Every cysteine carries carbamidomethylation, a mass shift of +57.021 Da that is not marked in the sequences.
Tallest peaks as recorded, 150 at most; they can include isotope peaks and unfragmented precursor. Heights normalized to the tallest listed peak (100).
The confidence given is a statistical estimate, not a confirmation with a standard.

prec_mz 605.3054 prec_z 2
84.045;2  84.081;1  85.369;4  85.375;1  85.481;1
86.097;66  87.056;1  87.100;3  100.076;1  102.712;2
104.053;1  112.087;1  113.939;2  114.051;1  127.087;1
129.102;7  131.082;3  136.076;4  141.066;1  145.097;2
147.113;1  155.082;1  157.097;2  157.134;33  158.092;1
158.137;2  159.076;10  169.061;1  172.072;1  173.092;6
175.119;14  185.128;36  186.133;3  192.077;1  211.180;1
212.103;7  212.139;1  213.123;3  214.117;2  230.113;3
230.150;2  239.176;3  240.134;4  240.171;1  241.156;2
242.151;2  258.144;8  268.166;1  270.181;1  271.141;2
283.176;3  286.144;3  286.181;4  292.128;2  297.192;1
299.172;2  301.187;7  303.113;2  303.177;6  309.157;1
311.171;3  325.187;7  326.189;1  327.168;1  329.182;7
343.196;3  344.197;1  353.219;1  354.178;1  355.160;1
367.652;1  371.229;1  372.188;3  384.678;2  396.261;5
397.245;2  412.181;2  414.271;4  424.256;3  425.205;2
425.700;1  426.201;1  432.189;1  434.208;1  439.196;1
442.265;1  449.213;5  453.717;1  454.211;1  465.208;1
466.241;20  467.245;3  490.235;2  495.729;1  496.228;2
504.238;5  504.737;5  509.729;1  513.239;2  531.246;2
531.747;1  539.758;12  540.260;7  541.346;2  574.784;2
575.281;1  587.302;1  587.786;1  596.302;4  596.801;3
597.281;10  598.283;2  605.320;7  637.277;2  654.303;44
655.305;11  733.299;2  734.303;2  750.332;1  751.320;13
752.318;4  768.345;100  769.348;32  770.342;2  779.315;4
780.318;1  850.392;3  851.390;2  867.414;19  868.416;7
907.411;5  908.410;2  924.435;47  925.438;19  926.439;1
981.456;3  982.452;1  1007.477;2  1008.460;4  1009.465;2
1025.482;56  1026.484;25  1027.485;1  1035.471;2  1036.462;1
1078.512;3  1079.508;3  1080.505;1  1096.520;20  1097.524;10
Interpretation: IATGVNGMYQR
Reliability: near certain, 99%
Lower-ranked matches: none
PTMs: none
Chemical formula: C51H84N16O16S
Bonds covered: 10 of 10
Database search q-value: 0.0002
From protein: TonB-dependent receptor (PBR_1563, D8DTX7)
Protein positions: 410-420
Taxon: Segatella baroniae
Observed mass: 1208.596 Da
Stretches of unproven order: none
Peak labels:
175.119	y1 +R
303.177	y2 +Q
466.241	y3 +Y
597.281	y4 +M
654.303	y5 +G
768.345	y6 +N
384.678	y6++
867.414	y7 +V
434.208	y7++
924.435	y8 +G
1025.482	y9 +T
1096.520	y10 +A
185.128	b2 +IA
343.196	b4 +TG
442.265	b5 +V
158.092	y1-NH3
449.213	y3-NH3
637.277	y5-NH3
751.320	y6-NH3
850.392	y7-NH3
425.700	y7-NH3++
907.411	y8-NH3
454.211	y8-NH3++
1007.477	y9-H2O
1008.460	y9-NH3
504.238	y9-H2O++
1078.512	y10-H2O
539.758	y10-H2O++
268.166	b3-H2O
325.187	b4-H2O
424.256	b5-H2O
157.134	a2
414.271	a5
596.302	precursor-H2O++
129.102	internal-GV-CO
131.082	internal-TG-CO
141.066	internal-TG-H2O
145.097	internal-AT-CO
155.082	internal-AT-H2O
157.097	internal-GV
159.076	internal-TG
172.072	internal-NG
173.092	internal-AT
212.103	internal-ATG-H2O
214.117	internal-VN
230.113	internal-ATG
240.134	internal-TGV-H2O
258.144	internal-TGV
271.141	internal-GVN
292.128	internal-YQ
303.113	internal-NGM
329.182	internal-ATGV
372.188	internal-TGVN
84.045	imm. Q-NH3
86.097	imm. L/I
87.056	imm. N
104.053	imm. M
112.087	imm. R-NH3
136.076	imm. Y
87.100	imm. L/I isotope
158.137	a2 isotope
186.133	b2 isotope
326.189	b4-H2O isotope
344.197	b4 isotope
426.201	y7-NH3++ isotope
467.245	y3 isotope
504.737	y9-H2O++ isotope
540.260	y10-H2O++ isotope
596.801	precursor-H2O++ isotope
598.283	y4 isotope
655.305	y5 isotope
752.318	y6-NH3 isotope
769.348	y6 isotope
851.390	y7-NH3 isotope
868.416	y7 isotope
908.410	y8-NH3 isotope
925.438	y8 isotope
926.439	y8 2nd isotope
1009.465	y9-NH3 isotope
1026.484	y9 isotope
1027.485	y9 2nd isotope
1079.508	y10-H2O isotope
1080.505	y10-H2O 2nd isotope
1097.524	y10 isotope

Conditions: Sample species: Segatella baroniae B14. Protein extraction, SDS-PAGE, in-gel tryptic digest, STAGE tips; nano-LC (C18, 110 min gradient) on Q Exactive HF-X, label-free quantification with MaxQuant. Recorded for this sample: strain: B14; material: cells; medium: M2-B. Protein digestion was performed with trypsin. For these spectra the fragmentation method was HCD.